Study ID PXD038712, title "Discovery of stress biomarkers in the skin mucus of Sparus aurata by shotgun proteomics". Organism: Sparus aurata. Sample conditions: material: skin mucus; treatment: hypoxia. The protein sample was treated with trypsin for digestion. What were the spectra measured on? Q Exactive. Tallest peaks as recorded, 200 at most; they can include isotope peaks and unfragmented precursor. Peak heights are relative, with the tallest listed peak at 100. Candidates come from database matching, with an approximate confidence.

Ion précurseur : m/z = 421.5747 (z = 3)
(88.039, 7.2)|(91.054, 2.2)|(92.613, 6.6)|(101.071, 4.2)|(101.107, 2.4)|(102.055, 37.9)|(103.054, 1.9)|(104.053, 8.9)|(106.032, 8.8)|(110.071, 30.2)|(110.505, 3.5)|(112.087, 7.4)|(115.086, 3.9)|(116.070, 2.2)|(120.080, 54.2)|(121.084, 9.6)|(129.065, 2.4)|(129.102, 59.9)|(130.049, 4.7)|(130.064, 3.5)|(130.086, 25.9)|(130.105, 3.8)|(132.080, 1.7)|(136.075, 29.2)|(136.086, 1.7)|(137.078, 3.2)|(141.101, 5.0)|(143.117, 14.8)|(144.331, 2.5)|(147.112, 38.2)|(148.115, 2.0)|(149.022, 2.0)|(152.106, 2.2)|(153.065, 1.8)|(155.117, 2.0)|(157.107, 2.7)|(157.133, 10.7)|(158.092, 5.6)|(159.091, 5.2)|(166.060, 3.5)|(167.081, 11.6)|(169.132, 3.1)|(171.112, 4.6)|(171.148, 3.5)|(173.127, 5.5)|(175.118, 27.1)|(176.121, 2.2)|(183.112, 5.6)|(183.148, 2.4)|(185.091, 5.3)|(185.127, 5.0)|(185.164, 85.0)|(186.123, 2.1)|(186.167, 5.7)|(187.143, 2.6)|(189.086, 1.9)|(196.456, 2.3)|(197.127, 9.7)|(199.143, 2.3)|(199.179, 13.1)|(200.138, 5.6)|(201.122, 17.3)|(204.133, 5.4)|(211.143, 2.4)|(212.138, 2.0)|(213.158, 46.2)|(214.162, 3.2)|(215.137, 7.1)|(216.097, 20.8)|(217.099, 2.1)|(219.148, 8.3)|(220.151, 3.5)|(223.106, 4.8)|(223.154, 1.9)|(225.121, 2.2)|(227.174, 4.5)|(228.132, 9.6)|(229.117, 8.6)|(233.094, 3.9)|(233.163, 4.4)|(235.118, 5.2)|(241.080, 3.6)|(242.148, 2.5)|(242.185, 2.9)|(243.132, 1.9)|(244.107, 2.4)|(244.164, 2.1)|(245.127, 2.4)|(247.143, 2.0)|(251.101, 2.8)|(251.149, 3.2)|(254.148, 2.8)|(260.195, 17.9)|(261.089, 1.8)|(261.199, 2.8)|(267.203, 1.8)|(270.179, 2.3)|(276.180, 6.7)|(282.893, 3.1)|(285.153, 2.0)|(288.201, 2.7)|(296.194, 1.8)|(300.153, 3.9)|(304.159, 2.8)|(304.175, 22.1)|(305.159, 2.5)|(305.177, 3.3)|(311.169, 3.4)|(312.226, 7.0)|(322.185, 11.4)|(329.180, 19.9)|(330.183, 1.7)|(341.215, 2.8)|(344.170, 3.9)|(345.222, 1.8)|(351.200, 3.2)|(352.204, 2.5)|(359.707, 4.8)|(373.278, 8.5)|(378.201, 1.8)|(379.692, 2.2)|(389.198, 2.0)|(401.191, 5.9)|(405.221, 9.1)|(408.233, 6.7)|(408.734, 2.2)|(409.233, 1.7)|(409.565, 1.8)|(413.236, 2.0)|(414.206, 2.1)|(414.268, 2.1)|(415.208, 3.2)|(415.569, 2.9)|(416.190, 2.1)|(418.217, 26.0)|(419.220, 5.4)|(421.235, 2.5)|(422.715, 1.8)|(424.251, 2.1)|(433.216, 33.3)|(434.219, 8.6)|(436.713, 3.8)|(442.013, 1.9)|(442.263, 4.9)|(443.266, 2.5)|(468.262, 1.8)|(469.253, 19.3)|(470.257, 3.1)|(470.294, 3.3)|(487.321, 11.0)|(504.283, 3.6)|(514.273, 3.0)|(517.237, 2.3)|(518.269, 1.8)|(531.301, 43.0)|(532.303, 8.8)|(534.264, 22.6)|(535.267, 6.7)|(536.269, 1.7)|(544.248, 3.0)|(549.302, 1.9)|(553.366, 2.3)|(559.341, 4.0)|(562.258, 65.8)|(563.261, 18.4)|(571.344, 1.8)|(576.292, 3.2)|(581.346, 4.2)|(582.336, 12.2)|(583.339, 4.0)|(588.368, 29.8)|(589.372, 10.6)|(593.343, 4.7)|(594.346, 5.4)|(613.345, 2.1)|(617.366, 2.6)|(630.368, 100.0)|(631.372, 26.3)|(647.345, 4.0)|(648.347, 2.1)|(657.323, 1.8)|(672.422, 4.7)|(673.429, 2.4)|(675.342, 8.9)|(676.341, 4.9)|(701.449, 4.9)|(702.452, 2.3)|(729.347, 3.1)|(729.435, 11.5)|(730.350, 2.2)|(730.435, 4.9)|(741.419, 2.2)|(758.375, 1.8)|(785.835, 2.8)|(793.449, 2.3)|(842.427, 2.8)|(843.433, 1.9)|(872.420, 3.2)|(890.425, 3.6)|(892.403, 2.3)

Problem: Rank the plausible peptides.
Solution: RFEELTNLIK
Conf.: confident

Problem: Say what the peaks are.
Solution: 147.112: y1, 260.195: y2, 373.278: y3, 187.143: y3²⁺, 487.321: y4, 244.164: y4²⁺, 588.368: y5, 701.449: y6, 304.175: b2, 433.216: b3, 562.258: b4, 675.342: b5, 890.425: b7, 129.102: y1-H2O, 130.086: y1-NH3, 242.185: y2-H2O, 470.294: y4-NH3, 571.344: y5-NH3, 415.208: b3-H2O, 416.190: b3-NH3, 544.248: b4-H2O, 758.375: b6-H2O, 379.692: b6-H2O²⁺, 872.420: b7-H2O, 436.713: b7-H2O²⁺, 276.180: a2, 405.221: a3, 534.264: a4, 647.345: a5, 415.569: parent-H2O³⁺, 311.169: LTN-H2O internal, 329.180: LTN internal, 341.215: NLI internal, 442.263: LTNL internal, 101.107: imm K, 102.055: imm E, 112.087: imm R-NH3, 120.080: imm F, 121.084: imm F M+1, 148.115: y1 M+1, 261.199: y2 M+1, 305.177: b2 M+1, 330.183: LTN internal M+1, 434.219: b3 M+1, 443.266: LTNL internal M+1, 535.267: a4 M+1, 536.269: a4 M+2, 563.261: b4 M+1, 589.372: y5 M+1, 648.347: a5 M+1, 676.341: b5 M+1, 702.452: y6 M+1

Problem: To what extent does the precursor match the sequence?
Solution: We calculate m/z 421.5750, so the error is -0.6 ppm.

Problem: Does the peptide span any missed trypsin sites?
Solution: The sequence shows 1: after R1.

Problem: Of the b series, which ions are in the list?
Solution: b2, b3, b4, b5 and b7.